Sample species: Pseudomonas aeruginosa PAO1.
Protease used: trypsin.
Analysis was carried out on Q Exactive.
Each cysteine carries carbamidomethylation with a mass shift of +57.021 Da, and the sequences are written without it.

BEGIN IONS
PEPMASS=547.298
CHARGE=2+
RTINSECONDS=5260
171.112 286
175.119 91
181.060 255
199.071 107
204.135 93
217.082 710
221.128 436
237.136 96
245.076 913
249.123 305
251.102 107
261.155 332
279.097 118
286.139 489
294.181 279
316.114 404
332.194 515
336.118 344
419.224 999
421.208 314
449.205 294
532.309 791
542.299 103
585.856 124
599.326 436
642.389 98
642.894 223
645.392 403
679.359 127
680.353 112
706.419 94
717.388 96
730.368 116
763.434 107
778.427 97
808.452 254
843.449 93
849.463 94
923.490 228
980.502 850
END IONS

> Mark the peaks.
y2: 204.135
y3: 261.155
y4: 332.194
y5: 419.224
y6: 532.309
y7: 645.392
y8: 808.452
y9: 923.490
y10: 980.502
b2: 171.112
b3: 286.139
b4: 449.205
a4: 421.208
internal-DY-CO: 251.102
internal-DY: 279.097
internal-GDY: 336.118

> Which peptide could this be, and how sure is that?
IGDYIISAGGK (0.99)
Further peaks fit a co-eluting peptide: DEAVHTFFK/2 at m/z 547.27, with b2 245.076, y2 294.181, b3 316.114, y4 542.299, y5 679.359, y6 778.427, y7 849.463